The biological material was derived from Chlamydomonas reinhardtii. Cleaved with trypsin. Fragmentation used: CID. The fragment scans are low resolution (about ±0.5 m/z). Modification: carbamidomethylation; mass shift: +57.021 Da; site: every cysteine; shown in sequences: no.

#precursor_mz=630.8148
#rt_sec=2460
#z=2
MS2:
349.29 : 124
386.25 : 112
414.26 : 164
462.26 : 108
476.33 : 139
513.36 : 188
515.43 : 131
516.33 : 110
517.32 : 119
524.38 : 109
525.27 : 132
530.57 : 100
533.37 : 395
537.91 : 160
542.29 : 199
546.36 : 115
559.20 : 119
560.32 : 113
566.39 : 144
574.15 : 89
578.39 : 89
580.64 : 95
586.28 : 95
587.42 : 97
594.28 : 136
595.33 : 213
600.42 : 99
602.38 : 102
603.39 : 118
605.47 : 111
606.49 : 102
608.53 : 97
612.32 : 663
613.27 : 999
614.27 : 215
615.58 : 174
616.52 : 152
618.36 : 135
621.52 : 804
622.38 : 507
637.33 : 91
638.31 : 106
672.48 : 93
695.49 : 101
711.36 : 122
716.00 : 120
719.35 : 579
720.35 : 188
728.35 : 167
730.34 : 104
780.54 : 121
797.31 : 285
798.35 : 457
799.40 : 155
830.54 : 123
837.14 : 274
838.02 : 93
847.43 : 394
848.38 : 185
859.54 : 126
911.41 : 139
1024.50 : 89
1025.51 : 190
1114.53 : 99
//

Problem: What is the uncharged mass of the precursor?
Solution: 1259.615 Da = 2 × (m/z − 1.00728).

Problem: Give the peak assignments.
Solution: [(386.25, "a4+"), (414.26, "b4+"), (476.33, "y4+"), (525.27, "b5-NH3+"), (533.37, "y5+"), (537.91, "y9++"), (542.29, "b5+"), (595.33, "y10++"), (621.52, "precursor-H2O++"), (711.36, "b6-NH3+"), (719.35, "y6+"), (720.35, "y6+ isotope"), (728.35, "b6+"), (847.43, "y7+"), (848.38, "y7+ isotope"), (1114.53, "b10+")]

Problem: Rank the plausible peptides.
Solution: ADNLQWGSLEK - 99%

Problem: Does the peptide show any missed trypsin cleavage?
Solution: No missed cleavages.

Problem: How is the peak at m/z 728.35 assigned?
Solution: The peak at m/z 728.35 is assigned to b6+, which represents the first 6 residues (ADNLQW), charge 1+.

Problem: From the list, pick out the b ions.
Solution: b4, b5, b6 and b10.

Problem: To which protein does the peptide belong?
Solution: Protein SGT1 homolog (CHLRE_12g513600v5, A0A2K3D3K8), residues 276 to 286.